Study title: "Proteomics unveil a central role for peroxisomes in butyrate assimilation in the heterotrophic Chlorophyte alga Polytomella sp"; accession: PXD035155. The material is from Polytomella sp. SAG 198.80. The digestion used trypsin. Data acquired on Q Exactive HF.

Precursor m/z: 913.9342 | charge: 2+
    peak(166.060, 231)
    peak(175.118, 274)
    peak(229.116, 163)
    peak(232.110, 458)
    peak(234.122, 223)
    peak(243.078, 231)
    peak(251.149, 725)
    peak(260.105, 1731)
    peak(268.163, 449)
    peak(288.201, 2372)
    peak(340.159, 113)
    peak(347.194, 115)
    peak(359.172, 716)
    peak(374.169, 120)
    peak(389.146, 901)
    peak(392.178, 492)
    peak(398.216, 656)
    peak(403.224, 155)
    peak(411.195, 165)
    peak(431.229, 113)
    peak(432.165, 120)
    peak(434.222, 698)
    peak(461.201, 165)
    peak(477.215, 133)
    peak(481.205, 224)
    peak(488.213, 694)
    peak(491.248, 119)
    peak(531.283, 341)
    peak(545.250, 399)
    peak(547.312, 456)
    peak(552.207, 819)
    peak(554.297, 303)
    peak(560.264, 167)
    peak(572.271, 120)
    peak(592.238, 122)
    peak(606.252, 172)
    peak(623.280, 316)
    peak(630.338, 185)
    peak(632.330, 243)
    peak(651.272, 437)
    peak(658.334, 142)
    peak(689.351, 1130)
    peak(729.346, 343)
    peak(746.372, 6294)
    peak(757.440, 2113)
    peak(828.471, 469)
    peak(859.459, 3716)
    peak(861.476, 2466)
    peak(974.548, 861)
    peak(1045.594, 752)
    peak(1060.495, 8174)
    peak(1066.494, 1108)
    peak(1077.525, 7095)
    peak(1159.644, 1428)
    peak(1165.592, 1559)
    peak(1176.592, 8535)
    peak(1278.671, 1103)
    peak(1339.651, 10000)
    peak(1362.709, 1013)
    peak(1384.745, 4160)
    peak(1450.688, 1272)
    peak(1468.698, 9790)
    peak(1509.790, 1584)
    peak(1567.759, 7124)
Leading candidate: VC[+57.0215]VEYVW[+31.9898]IGGTGADLR
Est. probability: 90%
Alternative assignments: none close
PTMs: carbamidomethylation on C2 and dioxidation on W7
Formula: C80H123N21O26S
Mass error: -7.1 ppm
Intensity explained: 75%
Backbone bonds with an ion: 13 of 15
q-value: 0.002
Precursor neutral mass: 1825.854 Da
Order taken from the database: V1-C2, G12-A13
Fragment ions: y1+ 175.118 | y2+ 288.201 | y3+ 403.224 | y5+ 531.283 | y6+ 632.330 | y7+ 689.351 | y8+ 746.372 | y9+ 859.459 | y10+ 1077.525 | y11+ 1176.592 | y12+ 1339.651 | y13+ 1468.698 | y14+ 1567.759 | b2+ 260.105 | b3+ 359.172 | b4+ 488.213 | b5+ 651.272 | y8-NH3+ 729.346 | y10-NH3+ 1060.495 | y13-H2O+ 1450.688 | a2+ 232.110 | a5+ 623.280 | int VE 229.116 | int VEY-H2O 374.169 | int C[+57.0215]VE 389.146 | int VEY 392.178 | int YVW[+31.9898] 481.205 | int VEYV 491.248 | int C[+57.0215]VEY 552.207